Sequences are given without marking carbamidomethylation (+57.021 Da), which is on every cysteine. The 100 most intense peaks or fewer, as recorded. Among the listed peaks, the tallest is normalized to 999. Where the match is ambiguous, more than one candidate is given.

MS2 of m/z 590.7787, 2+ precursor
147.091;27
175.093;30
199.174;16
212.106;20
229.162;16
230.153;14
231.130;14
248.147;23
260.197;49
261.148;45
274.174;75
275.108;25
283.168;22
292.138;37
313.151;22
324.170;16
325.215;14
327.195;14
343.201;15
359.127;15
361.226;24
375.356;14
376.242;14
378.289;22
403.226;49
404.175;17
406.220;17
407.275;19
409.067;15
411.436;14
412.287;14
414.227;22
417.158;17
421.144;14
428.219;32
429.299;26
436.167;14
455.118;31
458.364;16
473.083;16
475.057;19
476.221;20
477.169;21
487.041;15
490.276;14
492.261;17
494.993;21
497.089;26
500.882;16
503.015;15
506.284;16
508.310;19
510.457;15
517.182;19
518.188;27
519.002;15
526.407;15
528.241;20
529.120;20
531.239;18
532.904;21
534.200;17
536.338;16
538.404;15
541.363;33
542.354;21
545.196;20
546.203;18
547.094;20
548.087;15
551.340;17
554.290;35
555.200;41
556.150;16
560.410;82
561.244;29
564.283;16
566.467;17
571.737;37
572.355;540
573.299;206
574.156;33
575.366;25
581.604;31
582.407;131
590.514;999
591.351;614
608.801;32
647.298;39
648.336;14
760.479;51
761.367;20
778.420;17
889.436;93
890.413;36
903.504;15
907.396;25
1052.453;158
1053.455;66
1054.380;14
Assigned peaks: [(403.226, "y3 +EVR"), (647.298, "y5 +ED"), (889.436, "y7 +EL"), (1052.453, "y8 +M(+31.99)"), (292.138, "b2 +KM(+31.99)"), (907.396, "b7"), (275.108, "b2-NH3"), (1053.455, "y8 13C")]
Peptide: KM(+31.99)ELEDEVR (prob. 40%)
Neutral mass: 1179.543 Da

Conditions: Sample conditions: material: plasma extracellular vesicles. Protease used: trypsin. Spectra were acquired by HCD fragmentation; the instrument was Orbitrap Fusion Lumos.